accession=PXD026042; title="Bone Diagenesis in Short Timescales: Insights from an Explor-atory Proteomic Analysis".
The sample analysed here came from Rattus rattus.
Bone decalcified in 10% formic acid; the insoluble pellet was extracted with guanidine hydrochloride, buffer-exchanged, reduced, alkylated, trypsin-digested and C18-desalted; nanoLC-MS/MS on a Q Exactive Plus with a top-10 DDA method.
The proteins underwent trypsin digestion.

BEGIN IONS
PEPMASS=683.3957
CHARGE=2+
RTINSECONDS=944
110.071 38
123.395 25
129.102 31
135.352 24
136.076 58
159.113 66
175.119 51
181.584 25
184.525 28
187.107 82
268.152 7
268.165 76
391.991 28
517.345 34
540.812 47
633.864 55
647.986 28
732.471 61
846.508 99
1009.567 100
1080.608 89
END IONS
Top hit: VSVAYNSKKITR
Match confidence: 99%
Runners-up: none
Calculated monoisotopic mass: 1364.7776 Da | Error: -0.5 ppm | Explained intensity: 78% | Bonds covered: 8 of 11 | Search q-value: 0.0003 | Source protein: Coagulation factor IX (F9, P16296) | Residues: 174-185 | Order not shown by the fragments: S7-K8, K9-T11
Annotation: 1009.567 [y8] | 846.508 [y7] | 1080.608 [y9] | 187.107 [b2] | 268.165 [b3-H2O] | 159.113 [a2] | 732.471 [y6] | 136.076 [imm. Y] | 633.864 [y11++] | 175.119 [y1] | 540.812 [y9++] | 517.345 [y4]